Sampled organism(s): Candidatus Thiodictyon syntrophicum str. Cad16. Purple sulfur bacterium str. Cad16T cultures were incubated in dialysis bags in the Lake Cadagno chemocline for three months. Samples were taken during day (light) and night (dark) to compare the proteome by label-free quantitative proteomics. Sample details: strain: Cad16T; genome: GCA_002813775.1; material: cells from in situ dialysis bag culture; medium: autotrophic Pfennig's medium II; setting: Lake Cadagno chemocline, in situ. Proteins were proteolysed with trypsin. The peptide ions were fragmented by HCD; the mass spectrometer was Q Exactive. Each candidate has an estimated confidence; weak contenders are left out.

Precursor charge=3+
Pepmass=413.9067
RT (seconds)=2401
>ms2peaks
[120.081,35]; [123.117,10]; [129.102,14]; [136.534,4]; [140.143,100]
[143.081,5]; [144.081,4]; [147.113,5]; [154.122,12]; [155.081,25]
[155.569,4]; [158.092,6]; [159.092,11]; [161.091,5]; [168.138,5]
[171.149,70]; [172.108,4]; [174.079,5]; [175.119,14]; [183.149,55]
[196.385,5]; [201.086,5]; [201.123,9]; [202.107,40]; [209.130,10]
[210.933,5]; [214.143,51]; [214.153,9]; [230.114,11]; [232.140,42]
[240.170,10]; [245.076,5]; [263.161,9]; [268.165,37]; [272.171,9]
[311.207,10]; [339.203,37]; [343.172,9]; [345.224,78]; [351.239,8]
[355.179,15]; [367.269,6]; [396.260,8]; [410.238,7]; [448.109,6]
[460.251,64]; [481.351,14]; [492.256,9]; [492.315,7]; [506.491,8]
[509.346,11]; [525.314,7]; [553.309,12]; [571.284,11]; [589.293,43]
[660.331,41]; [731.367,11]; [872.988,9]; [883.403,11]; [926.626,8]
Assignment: KLPGIAAEDIGR
Chance of being right: 99%
Monoisotopic mass: 1238.6983 Da
Matched intensity: 39%
Bonds covered: 8 of 11
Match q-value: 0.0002
From protein: Nucleoside-diphosphate sugar epimerase (THSYN_12095, A0A2K8U7V4)
Position in protein: 196-207
Taxon: Candidatus Thiodictyon
Residues the ladder does not order: K1-G4
Fragment ions: 158.092: y1-NH3, 175.119: y1, 232.140: y2, 268.165: internal LPG, 339.203: internal PGIA, 345.224: y3, 396.260: b4, 410.238: internal PGIAA, 460.251: y4, 481.351: a5, 492.315: b5-NH3, 509.346: b5, 571.284: y5-H2O, 589.293: y5, 660.331: y6, 731.367: y7